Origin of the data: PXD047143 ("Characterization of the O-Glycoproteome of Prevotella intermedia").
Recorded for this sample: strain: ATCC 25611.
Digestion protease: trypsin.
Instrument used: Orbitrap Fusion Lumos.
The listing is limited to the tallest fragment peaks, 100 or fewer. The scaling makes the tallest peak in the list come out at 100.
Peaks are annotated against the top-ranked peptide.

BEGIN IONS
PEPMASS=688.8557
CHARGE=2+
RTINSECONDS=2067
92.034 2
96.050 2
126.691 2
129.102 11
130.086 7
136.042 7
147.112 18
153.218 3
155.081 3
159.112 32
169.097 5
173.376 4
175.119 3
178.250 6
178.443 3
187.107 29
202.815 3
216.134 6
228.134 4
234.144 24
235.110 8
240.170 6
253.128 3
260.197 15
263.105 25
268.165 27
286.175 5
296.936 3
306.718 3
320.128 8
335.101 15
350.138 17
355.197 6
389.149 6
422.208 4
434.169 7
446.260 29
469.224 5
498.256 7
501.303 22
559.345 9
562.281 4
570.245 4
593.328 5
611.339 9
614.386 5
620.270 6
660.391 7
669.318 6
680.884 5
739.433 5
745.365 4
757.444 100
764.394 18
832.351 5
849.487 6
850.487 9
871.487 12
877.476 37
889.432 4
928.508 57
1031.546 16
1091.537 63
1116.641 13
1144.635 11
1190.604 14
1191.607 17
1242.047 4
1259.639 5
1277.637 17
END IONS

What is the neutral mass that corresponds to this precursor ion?
It is 1375.697 Da, since (m/z − 1.00728) × 2 gives that value.

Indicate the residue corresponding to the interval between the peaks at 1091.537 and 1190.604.
The gap equals 99.067 and corresponds to valine (V), which has a residue mass of 99.068.

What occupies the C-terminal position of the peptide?
That is lysine (K).

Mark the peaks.
129.102: y1-H2O, 130.086: y1-NH3, 147.112: y1, 159.112: a2, 169.097: b2-H2O, 187.107: b2, 235.110: int(VM(+31.99)-CO), 260.197: y2, 263.105: int(VM(+31.99)), 268.165: b3-H2O, 286.175: b3, 320.128: int(VM(+31.99)G), 335.101: int(M(+31.99)GN), 350.138: int(SVM(+31.99)), 434.169: int(VM(+31.99)GN), 446.260: y4, 498.256: int(PTLGE), 559.345: y5, 611.339: int(PTLGEI), 620.270: b6, 660.391: y6, 739.433: y7-H2O, 757.444: y7, 871.487: y8, 928.508: y9, 1091.537: y10, 1190.604: y11, 1191.607: y11 isotope, 1277.637: y12

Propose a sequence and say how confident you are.
VSVM(+31.99)GNPTLGEIK (good)